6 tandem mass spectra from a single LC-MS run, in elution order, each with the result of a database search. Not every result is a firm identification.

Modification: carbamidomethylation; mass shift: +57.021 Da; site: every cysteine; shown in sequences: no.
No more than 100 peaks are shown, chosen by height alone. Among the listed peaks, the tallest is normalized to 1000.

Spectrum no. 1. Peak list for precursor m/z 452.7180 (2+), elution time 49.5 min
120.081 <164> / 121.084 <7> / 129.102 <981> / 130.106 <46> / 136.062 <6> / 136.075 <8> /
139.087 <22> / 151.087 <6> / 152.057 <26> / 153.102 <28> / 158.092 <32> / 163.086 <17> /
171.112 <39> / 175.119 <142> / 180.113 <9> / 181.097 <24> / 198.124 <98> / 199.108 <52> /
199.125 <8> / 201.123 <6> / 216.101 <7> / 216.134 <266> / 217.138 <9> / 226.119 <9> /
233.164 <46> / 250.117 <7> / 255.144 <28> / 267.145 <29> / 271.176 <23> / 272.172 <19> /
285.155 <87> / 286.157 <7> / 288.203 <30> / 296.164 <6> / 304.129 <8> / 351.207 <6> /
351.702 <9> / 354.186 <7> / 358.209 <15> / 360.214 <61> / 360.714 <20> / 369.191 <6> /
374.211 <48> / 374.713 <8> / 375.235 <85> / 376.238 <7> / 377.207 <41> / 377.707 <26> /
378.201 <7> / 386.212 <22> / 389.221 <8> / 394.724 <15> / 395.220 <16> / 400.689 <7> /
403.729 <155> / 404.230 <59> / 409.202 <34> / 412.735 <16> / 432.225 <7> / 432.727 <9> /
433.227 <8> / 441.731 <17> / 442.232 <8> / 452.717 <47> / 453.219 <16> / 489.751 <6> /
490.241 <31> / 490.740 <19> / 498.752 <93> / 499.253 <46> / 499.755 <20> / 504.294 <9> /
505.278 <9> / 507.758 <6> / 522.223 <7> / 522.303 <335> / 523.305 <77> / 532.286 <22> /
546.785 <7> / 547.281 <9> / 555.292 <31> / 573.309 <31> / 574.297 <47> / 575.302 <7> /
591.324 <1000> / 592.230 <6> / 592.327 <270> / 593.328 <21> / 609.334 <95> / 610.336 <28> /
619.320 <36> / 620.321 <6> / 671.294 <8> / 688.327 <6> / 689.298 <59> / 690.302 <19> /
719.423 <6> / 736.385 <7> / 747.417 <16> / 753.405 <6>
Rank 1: SKS[Phospho]FSLR (98%)
Identified fragments:
y1 +R 175.12
y2 +L 288.20
y3 +S 375.24
y4 +F 522.30
y5 +S[Phospho] 689.30
y6^2+ +K 409.20
b2 +SK 216.13
y1-NH3 158.09
y2-NH3 271.18
y3-NH3 358.21
y4-H2O 504.29
y4-NH3 505.28
y5-H3PO4 591.32
y5-H2O 671.29
y5-H3PO4^2+ 296.16
y6-H3PO4 719.42
y6-H3PO4^2+ 360.21
y6-NH3^2+ 400.69
b2-H2O 198.12
b2-NH3 199.11
b3-H3PO4 285.16
b4-H3PO4 432.23
precursor-H3PO4^2+ 403.73
precursor^2+ 452.72
SL internal 201.12
immonium F 120.08
immonium F iso1 121.08
b2-H2O iso1 199.13
b2 iso1 217.14
b3-H3PO4 iso1 286.16
y6-H3PO4^2+ iso1 360.71
y3 iso1 376.24
precursor-H3PO4^2+ iso1 404.23
precursor^2+ iso1 453.22
y4 iso1 523.31
y5-H3PO4 iso1 592.33
y5-H3PO4 iso2 593.33
y5 iso1 690.30

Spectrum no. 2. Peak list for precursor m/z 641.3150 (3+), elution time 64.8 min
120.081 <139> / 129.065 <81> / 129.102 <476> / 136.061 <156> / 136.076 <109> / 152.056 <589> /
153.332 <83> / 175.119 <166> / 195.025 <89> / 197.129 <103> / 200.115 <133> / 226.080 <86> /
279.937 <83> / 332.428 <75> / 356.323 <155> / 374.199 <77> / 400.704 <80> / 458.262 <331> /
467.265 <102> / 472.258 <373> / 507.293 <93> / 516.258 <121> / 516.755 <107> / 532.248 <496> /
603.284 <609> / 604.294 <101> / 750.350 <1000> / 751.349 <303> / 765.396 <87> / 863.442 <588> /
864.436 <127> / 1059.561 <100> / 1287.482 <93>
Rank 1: QIEEM[Oxidation]QRQLFMEPAR (85%)
Identified fragments:
y1 +R 175.12
y4 +EPA 472.26
y5 +M 603.28
y6 +F 750.35
y7 +L 863.44
immonium F 120.08
y6 iso1 751.35

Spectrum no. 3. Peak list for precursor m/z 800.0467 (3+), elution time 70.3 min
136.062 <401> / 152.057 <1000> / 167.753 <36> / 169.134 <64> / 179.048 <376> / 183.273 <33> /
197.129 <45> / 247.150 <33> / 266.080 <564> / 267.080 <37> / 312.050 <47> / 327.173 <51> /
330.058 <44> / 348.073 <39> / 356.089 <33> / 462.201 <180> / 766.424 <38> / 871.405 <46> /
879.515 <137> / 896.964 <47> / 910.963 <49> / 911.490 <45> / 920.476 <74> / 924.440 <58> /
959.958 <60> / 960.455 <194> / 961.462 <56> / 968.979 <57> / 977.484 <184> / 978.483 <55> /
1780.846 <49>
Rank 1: no peptide assigned

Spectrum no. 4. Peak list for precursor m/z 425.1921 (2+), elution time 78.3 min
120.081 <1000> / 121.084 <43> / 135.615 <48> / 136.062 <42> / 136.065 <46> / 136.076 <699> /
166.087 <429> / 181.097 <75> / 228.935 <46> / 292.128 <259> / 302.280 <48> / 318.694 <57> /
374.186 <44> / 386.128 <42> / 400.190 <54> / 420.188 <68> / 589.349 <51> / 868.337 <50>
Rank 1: SNTPMGDK (30%)
Identified fragments:
b4 400.19

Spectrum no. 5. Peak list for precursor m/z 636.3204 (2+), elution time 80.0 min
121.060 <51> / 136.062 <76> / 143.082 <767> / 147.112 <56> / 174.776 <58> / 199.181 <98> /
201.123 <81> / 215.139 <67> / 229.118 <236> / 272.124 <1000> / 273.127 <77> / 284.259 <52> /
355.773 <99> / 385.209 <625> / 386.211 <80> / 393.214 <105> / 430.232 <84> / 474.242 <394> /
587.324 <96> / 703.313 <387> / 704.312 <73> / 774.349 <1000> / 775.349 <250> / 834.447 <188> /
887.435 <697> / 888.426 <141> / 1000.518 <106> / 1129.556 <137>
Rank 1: AAELFVET[Phospho]IAK (25%)
Identified fragments:
y1 +K 147.11
y7 887.44
y8 +L 1000.52
y9 +E 1129.56
b2 +AA 143.08
b3 +E 272.12
b4 +L 385.21
y2-NH3 201.12
precursor-H3PO4^2+ 587.32
VE internal 229.12
b3 iso1 273.13
b4 iso1 386.21

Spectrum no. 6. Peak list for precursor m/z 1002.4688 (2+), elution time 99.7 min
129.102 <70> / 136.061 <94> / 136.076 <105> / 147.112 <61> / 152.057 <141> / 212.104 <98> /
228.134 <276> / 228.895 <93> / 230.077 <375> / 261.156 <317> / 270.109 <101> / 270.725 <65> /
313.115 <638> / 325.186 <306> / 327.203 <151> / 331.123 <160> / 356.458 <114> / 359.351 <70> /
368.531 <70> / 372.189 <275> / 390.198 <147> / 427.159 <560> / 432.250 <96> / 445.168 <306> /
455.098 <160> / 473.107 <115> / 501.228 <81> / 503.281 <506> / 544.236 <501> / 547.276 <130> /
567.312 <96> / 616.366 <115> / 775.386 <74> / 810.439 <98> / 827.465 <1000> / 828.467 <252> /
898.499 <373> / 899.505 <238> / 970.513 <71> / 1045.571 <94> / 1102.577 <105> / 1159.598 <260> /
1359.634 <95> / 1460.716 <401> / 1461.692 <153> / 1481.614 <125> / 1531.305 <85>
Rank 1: unassigned

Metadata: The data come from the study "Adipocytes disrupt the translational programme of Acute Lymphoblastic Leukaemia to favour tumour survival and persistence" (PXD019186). The sample derives from Homo sapiens. Experimental condition: strain: Nalm-6; material: leukaemia cells isolated from co-culture; health: acute lymphoblastic leukaemia; medium: RPMI 1640 with 10% FBS; extract: phosphopeptides (TiO2 enrichment). Enzymatic digestion was performed using trypsin. The peptide ions were fragmented by HCD; the mass spectrometer was Q Exactive.